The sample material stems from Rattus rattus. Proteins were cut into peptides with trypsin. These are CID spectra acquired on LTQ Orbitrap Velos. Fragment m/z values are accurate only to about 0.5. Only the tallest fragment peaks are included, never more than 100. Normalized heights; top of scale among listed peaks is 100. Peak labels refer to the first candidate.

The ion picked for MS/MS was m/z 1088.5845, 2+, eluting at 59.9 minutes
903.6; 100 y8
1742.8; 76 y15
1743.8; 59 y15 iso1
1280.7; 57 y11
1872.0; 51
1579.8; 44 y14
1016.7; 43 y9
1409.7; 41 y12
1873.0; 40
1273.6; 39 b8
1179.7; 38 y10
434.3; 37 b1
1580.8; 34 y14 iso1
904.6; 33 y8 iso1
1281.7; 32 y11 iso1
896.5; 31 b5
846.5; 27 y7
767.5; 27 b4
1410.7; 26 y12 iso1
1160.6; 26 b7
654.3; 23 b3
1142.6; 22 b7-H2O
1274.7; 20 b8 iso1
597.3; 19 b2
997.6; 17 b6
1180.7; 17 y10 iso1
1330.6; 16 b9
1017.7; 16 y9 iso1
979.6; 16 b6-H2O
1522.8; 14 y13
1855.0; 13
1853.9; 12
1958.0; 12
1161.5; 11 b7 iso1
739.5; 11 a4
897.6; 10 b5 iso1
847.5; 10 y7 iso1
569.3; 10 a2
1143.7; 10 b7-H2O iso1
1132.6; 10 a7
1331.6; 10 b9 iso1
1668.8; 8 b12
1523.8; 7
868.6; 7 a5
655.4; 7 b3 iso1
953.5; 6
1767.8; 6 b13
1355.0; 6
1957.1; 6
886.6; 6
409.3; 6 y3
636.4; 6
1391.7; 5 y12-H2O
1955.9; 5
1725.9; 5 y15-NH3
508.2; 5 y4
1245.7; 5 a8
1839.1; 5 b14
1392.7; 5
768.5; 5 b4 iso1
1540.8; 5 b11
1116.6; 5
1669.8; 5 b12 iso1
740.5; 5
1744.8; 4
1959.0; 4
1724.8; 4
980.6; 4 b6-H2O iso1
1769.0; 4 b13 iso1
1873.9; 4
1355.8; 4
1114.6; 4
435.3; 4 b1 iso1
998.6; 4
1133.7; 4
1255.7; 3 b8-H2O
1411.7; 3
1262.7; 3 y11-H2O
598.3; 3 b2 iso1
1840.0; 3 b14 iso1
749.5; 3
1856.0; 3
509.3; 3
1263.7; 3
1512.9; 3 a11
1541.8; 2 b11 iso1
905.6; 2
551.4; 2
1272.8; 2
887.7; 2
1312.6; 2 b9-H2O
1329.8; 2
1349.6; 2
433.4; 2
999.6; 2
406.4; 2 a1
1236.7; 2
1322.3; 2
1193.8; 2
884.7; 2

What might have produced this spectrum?
[+304.2054]-EYGLETYLGPLQVAYR (almost certain)

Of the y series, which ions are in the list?
y3, y4, y7, y8, y9, y10, y11, y12, y13, y14 and y15.

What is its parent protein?
Ribosome-releasing factor 2, mitochondrial (Gfm2, Q5BJP6, Rattus norvegicus), residues 549 to 564.

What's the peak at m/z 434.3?
That peak, m/z 434.3, is b1: the first residue (E), charge 1+.

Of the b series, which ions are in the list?
b1, b2, b3, b4, b5, b6, b7, b8, b9, b11, b12, b13 and b14.